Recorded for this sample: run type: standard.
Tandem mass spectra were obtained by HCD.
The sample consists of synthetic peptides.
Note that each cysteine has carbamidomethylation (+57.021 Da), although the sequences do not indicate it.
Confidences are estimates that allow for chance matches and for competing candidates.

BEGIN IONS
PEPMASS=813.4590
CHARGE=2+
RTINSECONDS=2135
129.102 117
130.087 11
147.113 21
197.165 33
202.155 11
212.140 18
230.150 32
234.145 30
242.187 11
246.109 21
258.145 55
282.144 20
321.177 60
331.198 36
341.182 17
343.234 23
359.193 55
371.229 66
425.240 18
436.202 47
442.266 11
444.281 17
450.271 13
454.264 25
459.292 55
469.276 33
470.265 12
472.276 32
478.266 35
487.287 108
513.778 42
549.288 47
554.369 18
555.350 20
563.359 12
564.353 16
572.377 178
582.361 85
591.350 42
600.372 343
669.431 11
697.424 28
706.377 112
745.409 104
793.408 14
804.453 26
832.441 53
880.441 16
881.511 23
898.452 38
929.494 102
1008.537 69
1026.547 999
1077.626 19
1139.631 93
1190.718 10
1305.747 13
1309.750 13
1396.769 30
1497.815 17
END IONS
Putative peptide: KTSGLLPPSPVLDSSK
Probability: 99%
Modifications: none
Chemical formula: C72H124N18O24
Precursor mass error: -0.1 ppm
Intensity explained: 87%
Order not fixed by the main ion series: S3-L5, P10-V11
Peaks accounted for: 147.11 [y1] | 234.15 [y2] | 321.18 [y3] | 436.20 [y4] | 549.29 [y5] | 745.41 [y7] | 832.44 [y8] | 929.49 [y9] | 1026.55 [y10] | 513.78 [y10^2+] | 1139.63 [y11] | 1396.77 [y14] | 1497.82 [y15] | 230.15 [b2] | 487.29 [b5] | 600.37 [b6] | 697.42 [b7] | 881.51 [b9] | 1077.63 [b11] | 1190.72 [b12] | 1305.75 [b13] | 129.10 [y1-H2O] | 130.09 [y1-NH3] | 1008.54 [y10-H2O] | 212.14 [b2-H2O] | 469.28 [b5-H2O] | 470.27 [b5-NH3] | 582.36 [b6-H2O] | 202.16 [a2] | 459.29 [a5] | 572.38 [a6] | 669.43 [a7] | 804.45 [prec-H2O^2+] | 246.11 [internal TSG] | 258.15 [internal SGL] | 282.14 [internal PPS] | 359.19 [internal TSGL] | 371.23 [internal SGLL] | 425.24 [internal PVLD] | 478.27 [internal PPSPV] | 591.35 [internal PPSPVL]